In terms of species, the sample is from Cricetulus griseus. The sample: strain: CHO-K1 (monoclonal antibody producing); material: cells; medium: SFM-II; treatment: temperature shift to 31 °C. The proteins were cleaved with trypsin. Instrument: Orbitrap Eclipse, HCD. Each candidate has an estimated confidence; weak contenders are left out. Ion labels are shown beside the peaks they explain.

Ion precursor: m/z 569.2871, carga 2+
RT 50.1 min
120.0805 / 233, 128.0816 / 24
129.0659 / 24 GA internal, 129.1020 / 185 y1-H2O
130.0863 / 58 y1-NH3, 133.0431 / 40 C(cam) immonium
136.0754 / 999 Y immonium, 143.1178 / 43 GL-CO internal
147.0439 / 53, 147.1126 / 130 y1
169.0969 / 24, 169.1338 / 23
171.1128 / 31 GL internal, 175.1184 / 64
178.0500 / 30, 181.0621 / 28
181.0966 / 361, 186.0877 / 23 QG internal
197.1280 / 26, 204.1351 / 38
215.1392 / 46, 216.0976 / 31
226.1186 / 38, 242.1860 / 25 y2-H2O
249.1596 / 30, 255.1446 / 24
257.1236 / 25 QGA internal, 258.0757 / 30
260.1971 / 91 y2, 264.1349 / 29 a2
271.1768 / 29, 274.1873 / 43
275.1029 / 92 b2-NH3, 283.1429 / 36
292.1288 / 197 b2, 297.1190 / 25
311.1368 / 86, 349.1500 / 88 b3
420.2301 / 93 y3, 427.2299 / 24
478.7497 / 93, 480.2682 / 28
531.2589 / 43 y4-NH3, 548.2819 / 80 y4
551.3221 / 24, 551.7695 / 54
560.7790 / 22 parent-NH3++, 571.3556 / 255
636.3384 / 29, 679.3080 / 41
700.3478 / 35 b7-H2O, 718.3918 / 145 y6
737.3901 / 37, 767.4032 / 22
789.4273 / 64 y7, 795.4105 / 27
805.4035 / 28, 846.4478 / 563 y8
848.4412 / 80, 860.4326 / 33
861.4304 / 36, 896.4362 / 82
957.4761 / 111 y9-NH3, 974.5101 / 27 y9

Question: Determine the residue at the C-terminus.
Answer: K = lysine.

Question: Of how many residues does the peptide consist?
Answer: It has 10 residues.

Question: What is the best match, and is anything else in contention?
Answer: YQGAGLQC(+57.02)LK 99%

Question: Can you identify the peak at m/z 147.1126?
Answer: Assignment for m/z 147.1126: y1, i.e. the last residue (K), charge 1+.

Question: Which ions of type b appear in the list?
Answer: b2 and b3.